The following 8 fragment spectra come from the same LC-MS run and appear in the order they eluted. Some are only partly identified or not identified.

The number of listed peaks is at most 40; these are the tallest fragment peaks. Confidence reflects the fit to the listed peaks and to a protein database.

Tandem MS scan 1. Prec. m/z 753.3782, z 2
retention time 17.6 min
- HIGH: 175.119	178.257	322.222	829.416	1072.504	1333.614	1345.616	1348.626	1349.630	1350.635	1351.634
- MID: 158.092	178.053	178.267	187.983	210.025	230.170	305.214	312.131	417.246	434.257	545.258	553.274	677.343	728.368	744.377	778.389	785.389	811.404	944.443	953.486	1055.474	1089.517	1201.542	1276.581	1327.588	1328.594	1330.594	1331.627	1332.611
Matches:
* [+304.2071]-EQDTSAH[+15.9949]LER - 0.75
* anything else - 0.25
Neutral mass: 1504.742 Da
Peak identities: 158.09 [y1-NH3], 175.12 [y1], 305.21 [intact tag], 312.13 [SAH[+15.9949] internal], 417.25 [y3], 434.26 [b1], 545.26 [b7(2+)], 553.27 [y4-NH3], 677.34 [b3], 728.37 [y6], 744.38 [precursor-H2O(2+)], 778.39 [b4], 811.40 [y7-H2O], 829.42 [y7], 944.44 [y8], 1055.47 [y9-NH3], 1072.50 [y9], 1089.52 [b7]

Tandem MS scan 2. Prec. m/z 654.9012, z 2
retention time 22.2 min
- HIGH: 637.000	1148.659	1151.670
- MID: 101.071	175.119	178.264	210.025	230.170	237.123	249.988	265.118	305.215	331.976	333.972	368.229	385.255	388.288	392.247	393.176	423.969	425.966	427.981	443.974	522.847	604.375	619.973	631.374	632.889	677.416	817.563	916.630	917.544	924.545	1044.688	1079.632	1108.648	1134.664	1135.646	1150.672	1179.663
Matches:
* TYQVK[+304.2071]PIR - 0.99
Modified residues: a TMTpro tag on K5
Elemental formula: C54[13C]7H102N14[15N]2O15
Mass error: -0.6 ppm
Neutral mass: 1307.788 Da
Peak identities: 101.07 [immonium Q], 175.12 [y1], 237.12 [a2], 265.12 [b2], 305.22 [intact tag], 368.23 [y3-NH3], 385.26 [y3], 393.18 [b3], 522.85 [y6(2+)], 604.38 [y7(2+)], 817.56 [y4], 916.63 [y5], 924.55 [b5], 1044.69 [y6], 1134.66 [b7]

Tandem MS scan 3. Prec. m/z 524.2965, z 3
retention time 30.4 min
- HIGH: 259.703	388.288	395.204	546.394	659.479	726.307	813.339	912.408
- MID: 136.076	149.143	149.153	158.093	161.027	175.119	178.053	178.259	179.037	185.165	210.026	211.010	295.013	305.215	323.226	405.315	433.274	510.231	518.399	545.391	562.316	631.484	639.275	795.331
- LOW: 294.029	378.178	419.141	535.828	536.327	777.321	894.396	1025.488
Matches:
* K[+304.2071]LLVSSEDYGR - 0.80
* [+304.2071]-KLLVSSEDYGR - 0.20
Neutral mass: 1569.868 Da
Peak identities (top candidate): 136.08 [immonium Y], 158.09 [y1-NH3], 175.12 [y1], 305.22 [intact tag], 378.18 [y3-NH3], 395.20 [y3], 405.32 [a1], 419.14 [SSED internal], 510.23 [y4], 518.40 [a2], 546.39 [b2], 631.48 [a3], 639.28 [y5], 659.48 [b3], 726.31 [y6], 795.33 [y7-H2O], 813.34 [y7], 894.40 [y8-H2O], 912.41 [y8], 1025.49 [y9]

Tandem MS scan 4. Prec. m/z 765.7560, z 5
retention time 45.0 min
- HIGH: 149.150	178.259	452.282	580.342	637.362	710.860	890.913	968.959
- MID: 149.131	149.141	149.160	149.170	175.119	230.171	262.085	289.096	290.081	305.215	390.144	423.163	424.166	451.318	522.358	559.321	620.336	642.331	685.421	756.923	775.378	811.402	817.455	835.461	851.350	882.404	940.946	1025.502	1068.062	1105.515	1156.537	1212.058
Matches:
* [+304.2071]-FQGPTC[+57.0215]ETC[+57.0215]QTC[+57.0215]LGVC[+57.0215]AEHK[+304.2071]EC[+57.0215]VQC[+57.0215]R with an M+1 precursor - 0.98
Modified residues: a TMTpro tag on the N-terminus, carbamidomethylation on C6, carbamidomethylation on C9, carbamidomethylation on C12, carbamidomethylation on C16, a TMTpro tag on K20, carbamidomethylation on C22 and carbamidomethylation on C25
Elemental formula: C143[13C]14H253N43[15N]4O51S6
Neutral mass: 3823.744 Da (M+1 peak)
Peak identities: 175.12 [y1], 262.09 [TC[+57.0215] internal], 289.10 [C[+57.0215]Q internal], 290.08 [C[+57.0215]E internal], 305.22 [intact tag], 390.14 [TC[+57.0215]Q internal], 452.28 [b1], 580.34 [b2], 620.34 [b3-NH3], 637.36 [b3], 642.33 [y7(2+)], 710.86 [y8(2+)], 775.38 [y9(2+)], 817.46 [b5-H2O], 835.46 [b5], 851.35 [y6], 882.40 [y11-NH3(2+)], 890.91 [y11(2+)], 968.96 [y13(2+)], 1025.50 [y14(2+)], 1105.52 [y15(2+)]

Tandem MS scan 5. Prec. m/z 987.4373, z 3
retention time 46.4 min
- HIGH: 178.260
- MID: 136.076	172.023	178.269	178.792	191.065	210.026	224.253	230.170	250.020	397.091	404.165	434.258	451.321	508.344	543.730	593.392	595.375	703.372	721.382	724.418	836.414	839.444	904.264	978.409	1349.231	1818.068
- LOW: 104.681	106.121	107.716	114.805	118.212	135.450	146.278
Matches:
* [+304.2071]-ETWDTAEEDSGTDSEYDESGK[+304.2071] with an M+1 precursor - 0.90
Modified residues: a TMTpro tag on the N-terminus and a TMTpro tag on K21
Elemental formula: C111[13C]14H185N25[15N]4O53
Neutral mass: 2959.290 Da (M+1 peak)
Peak identities: 136.08 [immonium Y], 434.26 [b1], 451.32 [y1], 508.34 [y2], 595.38 [y3], 703.37 [b3-H2O], 721.38 [b3], 724.42 [y4], 836.41 [b4], 839.44 [y5]

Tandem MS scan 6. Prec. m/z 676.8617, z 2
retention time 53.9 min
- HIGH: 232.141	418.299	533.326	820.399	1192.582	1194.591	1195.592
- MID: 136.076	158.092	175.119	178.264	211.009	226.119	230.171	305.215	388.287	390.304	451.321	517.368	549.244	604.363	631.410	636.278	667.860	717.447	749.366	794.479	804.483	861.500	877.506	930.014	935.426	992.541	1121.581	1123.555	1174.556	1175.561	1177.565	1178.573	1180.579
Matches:
* [+304.2071]-IDALSGMEGR - 0.99
Modified residues: a TMTpro tag on the N-terminus
Elemental formula: C50[13C]7H98N14[15N]2O19S
Mass error: -0.1 ppm
Neutral mass: 1351.709 Da
Termini: one end was not made by the enzyme
Peak identities: 158.09 [y1-NH3], 175.12 [y1], 232.14 [y2], 305.22 [intact tag], 390.30 [a1], 418.30 [b1], 533.33 [b2], 549.24 [y5], 604.36 [b3], 636.28 [y6], 667.86 [precursor-H2O(2+)], 717.45 [b4], 749.37 [y7], 804.48 [b5], 820.40 [y8], 861.50 [b6], 935.43 [y9], 992.54 [b7], 1121.58 [b8]

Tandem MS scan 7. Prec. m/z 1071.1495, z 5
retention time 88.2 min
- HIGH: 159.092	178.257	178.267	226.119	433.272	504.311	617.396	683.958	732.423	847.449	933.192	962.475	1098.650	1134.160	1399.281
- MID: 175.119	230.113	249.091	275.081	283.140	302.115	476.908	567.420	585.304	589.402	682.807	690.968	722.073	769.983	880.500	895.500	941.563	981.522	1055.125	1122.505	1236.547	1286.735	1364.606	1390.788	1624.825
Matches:
* [+304.2071]-QAIDDDC[+57.0215]NQTGQM[+15.9949]TAGLLDWPQGTFASQVTLEGDK[+304.2071]VK[+304.2071]VER with an M+1 precursor - 0.60
* [+304.2071]-QAIDDDC[+57.0215]NQTGQMTAGLLDW[+15.9949]PQGTFASQVTLEGDK[+304.2071]VK[+304.2071]VER with an M+1 precursor - 0.25
* anything else - 0.15
Neutral mass: 5350.711 Da (M+1 peak)
Peak identities (top candidate): 159.09 [immonium W], 175.12 [y1], 226.12 [PQ internal], 230.11 [QT internal], 249.09 [M[+15.9949]T internal], 275.08 [C[+57.0215]N internal], 283.14 [PQG internal], 302.12 [DW internal], 433.27 [b1], 504.31 [b2], 589.40 [a3], 617.40 [b3], 683.96 [y6(2+)], 732.42 [b4], 769.98 [y8(2+)], 847.45 [b5], 933.19 [y20(3+)], 941.56 [y11(2+)], 962.48 [b6], 1055.13 [y13(2+)], 1098.65 [y14(2+)], 1122.51 [b7], 1134.16 [y15(2+)], 1236.55 [b8], 1286.74 [y18(2+)], 1364.61 [b9], 1390.79 [y20-NH3(2+)], 1399.28 [y20(2+)]

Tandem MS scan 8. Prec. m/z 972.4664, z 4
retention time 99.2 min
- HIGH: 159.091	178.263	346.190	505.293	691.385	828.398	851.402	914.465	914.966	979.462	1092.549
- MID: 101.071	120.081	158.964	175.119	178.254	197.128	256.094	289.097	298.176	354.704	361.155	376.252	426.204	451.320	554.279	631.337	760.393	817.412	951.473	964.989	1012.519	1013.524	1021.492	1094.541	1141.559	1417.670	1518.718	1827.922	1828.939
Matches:
* [+304.2071]-AEWC[+57.0215]QIFDGTDAC[+57.0215]VTPVLTFEEALHHQHNR with an M+1 precursor - 0.99
Modified residues: a TMTpro tag on the N-terminus, carbamidomethylation on C4 and carbamidomethylation on C13
Elemental formula: C164[13C]7H254N46[15N]2O52S2
Neutral mass: 3885.836 Da (M+1 peak)
Peak identities: 101.07 [immonium Q], 120.08 [immonium F], 159.09 [immonium W], 175.12 [y1], 197.13 [PV internal], 289.10 [C[+57.0215]Q internal], 298.18 [VTP internal], 361.16 [C[+57.0215]VT internal], 376.25 [b1], 505.29 [b2], 554.28 [y4], 828.40 [y6], 851.40 [b4], 914.47 [y15(2+)], 914.97 [y15(2+)+i], 951.47 [a5], 964.99 [y16(2+)], 979.46 [b5], 1012.52 [y8], 1013.52 [y8+i], 1092.55 [b6], 1094.54 [y18(2+)], 1141.56 [y9], 1417.67 [y11], 1518.72 [y12], 1827.92 [y15], 1828.94 [y15+i]

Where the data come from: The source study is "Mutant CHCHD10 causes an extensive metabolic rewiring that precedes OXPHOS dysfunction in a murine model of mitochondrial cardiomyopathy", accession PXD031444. Sample from Mus musculus. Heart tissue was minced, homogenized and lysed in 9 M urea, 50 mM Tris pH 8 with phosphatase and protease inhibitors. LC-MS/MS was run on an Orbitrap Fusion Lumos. Digestion protease: trypsin. Tandem mass spectra were obtained on Orbitrap Fusion Lumos by means of HCD fragmentation.